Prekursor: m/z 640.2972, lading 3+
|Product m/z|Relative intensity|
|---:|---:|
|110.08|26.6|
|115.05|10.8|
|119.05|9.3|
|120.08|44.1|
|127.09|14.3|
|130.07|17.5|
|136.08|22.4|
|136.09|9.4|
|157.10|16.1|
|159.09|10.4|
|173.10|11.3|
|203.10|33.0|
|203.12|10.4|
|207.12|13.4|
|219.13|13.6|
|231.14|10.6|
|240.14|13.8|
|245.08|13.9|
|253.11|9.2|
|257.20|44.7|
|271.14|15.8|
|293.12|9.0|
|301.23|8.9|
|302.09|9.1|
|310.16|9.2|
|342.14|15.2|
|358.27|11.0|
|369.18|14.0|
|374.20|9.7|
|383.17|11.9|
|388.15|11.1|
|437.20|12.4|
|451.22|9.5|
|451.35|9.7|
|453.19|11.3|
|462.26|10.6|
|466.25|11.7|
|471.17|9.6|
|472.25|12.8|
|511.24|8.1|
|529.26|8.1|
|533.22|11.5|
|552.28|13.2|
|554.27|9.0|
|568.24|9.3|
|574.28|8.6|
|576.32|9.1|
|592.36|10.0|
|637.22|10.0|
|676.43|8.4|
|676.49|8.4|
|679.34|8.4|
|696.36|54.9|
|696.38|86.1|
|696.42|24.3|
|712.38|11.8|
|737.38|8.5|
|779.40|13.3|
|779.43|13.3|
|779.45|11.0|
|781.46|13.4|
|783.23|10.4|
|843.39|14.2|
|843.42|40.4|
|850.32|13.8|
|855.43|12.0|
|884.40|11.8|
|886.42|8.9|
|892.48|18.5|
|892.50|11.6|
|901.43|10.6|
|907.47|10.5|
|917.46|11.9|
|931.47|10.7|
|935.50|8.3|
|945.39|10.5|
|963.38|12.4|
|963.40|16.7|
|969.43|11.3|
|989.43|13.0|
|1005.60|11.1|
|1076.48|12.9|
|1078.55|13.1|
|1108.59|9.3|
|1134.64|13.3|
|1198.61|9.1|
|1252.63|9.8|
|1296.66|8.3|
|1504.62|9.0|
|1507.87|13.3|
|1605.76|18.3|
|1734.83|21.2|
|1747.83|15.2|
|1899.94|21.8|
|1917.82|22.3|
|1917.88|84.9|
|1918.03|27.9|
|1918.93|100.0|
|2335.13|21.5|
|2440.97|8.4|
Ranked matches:
  SPEDEYELLM(+15.99)PHRISS, probability 0.90
Molecular formula: C82H127N21O30S
Calculated monoisotopic mass: 1917.8778 Da
Bond coverage: 5 of 15
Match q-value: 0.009
Species: Homo sapiens
Measured neutral mass: 1917.870 Da
Order not shown by the fragments: S1-E3, D4-Y6, E7-L8, P11-S16
Identified fragments: 696.38 -> y_6, 843.42 -> y_7, 136.08 -> immonium Y, 1605.76 -> y_13, 963.40 -> b_8, 157.10 -> a_2, 1076.48 -> b_9, 892.50 -> y_8-CH4SO, 945.39 -> b_8-H2O, 1198.61 -> y_10

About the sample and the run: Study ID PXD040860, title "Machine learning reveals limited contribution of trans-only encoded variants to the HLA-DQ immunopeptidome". The sample is from Homo sapiens. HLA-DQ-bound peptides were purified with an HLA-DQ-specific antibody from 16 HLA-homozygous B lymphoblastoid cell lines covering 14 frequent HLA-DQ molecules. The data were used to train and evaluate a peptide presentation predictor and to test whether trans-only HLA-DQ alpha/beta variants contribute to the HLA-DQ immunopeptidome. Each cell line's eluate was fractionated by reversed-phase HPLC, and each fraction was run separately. Experimental condition: run type: fraction series; strain: IHW09072; material: HLA-homozygous B lymphoblastoid cells; medium: RPMI with 15% fetal bovine serum and sodium pyruvate; extract: HLA-DQ-bound peptides (SPVL3 antibody affinity eluate); fraction: RP-HPLC fraction 23. Digestion enzyme: none used. Acquired on TripleTOF 5600.